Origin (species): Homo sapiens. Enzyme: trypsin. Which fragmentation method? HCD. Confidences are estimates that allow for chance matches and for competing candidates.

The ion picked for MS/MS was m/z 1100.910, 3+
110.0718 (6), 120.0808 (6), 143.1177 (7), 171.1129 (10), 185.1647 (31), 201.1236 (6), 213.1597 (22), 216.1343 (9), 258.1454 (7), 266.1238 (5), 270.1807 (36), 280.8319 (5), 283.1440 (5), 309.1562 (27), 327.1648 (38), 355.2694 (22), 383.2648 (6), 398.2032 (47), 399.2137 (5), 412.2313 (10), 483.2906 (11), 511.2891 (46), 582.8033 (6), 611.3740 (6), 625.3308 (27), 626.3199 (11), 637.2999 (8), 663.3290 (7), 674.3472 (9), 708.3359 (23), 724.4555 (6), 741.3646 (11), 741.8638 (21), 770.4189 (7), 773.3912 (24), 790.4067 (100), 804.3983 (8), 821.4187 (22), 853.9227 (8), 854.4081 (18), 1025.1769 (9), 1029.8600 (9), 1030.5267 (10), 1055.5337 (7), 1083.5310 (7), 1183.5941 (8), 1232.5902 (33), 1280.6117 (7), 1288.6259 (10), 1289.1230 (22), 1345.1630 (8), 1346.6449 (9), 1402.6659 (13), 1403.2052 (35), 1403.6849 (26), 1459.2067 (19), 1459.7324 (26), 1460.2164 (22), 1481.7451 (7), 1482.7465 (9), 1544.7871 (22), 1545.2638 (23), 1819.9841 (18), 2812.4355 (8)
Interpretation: LVGILDILDEENRLPQPSDQ[Deamidated]HFTSAVHQK, 0.30; else LVGILDILDEENRLPQ[Deamidated]PSDQHFTSAVHQK, 0.25; else LVGILDILDEEN[Deamidated]RLPQPSDQHFTSAVHQK, 0.20; else LVGILDILDEENRLPQPSDQHFTSAVHQK as its M+1 isotope, 0.15
Taxon: Homo sapiens | Neutral mass: 3299.708 Da
Peaks accounted for, taking the likeliest candidate:
110.0718 6 imm H
120.0808 6 imm F
143.1177 7 unknown
171.1129 10 unknown
185.1647 31 a2
201.1236 6 unknown
213.1597 22 b2
216.1343 9 unknown
258.1454 7 y2-17
266.1238 5 unknown
270.1807 36 b3
280.8319 5 unknown
283.1440 5 unknown
309.1562 27 unknown
327.1648 38 unknown
355.2694 22 a4
383.2648 6 b4
398.2032 47 unknown
399.2137 5 unknown
412.2313 10 y3
483.2906 11 unknown
511.2891 46 y4
582.8033 6 unknown
611.3740 6 b6
625.3308 27 unknown
626.3199 11 unknown
637.2999 8 unknown
663.3290 7 unknown
674.3472 9 unknown
708.3359 23 unknown
724.4555 6 b7
741.3646 11 unknown
741.8638 21 y13(2+)
770.4189 7 y7
773.3912 24 unknown
790.4067 100 unknown
804.3983 8 unknown
821.4187 22 unknown
853.9227 8 unknown
854.4081 18 y15(2+)
1025.1769 9 unknown
1029.8600 9 unknown
1030.5267 10 unknown
1055.5337 7 unknown
1083.5310 7 unknown
1183.5941 8 y10
1232.5902 33 y21(2+)
1280.6117 7 y11-18
1288.6259 10 unknown
1289.1230 22 y22(2+)
1345.1630 8 unknown
1346.6449 9 unknown
1402.6659 13 unknown
1403.2052 35 unknown
1403.6849 26 unknown
1459.2067 19 unknown
1459.7324 26 y25(2+)
1460.2164 22 unknown
1481.7451 7 unknown
1482.7465 9 unknown
1544.7871 22 y27(2+)
1545.2638 23 unknown
1819.9841 18 unknown
2812.4355 8 unknown